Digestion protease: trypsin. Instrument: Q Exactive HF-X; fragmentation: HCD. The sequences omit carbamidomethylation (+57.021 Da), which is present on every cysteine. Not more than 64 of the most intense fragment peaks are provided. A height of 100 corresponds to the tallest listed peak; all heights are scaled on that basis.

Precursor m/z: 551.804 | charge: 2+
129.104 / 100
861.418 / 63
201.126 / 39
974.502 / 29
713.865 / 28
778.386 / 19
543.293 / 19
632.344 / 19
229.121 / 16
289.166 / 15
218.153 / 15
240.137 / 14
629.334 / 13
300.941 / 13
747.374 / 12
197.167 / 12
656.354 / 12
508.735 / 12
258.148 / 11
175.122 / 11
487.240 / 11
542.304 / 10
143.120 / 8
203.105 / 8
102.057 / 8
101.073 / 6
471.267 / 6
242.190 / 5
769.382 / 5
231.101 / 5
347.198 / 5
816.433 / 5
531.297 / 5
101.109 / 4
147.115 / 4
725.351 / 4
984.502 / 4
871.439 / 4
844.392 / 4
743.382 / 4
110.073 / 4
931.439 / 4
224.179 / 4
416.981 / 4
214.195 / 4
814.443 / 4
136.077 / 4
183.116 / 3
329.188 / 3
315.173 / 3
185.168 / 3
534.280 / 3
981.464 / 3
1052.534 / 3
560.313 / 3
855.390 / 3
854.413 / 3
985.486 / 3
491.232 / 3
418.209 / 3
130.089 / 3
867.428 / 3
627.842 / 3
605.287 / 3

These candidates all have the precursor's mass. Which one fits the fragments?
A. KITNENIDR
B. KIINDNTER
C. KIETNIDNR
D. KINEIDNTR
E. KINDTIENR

Which one? E, KINDTIENR. Series b and y, matched ions: 4 for A, 4 for B, 6 for C, 5 for D and 10 for E.

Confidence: near certain
Matched peaks: 175.122 y1 | 289.166 y2 | 418.209 y3 | 531.297 y4 | 632.344 y5 | 747.374 y6 | 861.418 y7 | 974.502 y8 | 242.190 b2 | 471.267 b4 | 814.443 b7 | 844.392 y7-NH3 | 224.179 b2-H2O | 101.109 a1 | 214.195 a2 | 543.293 prec-NH3++ | 102.057 imm E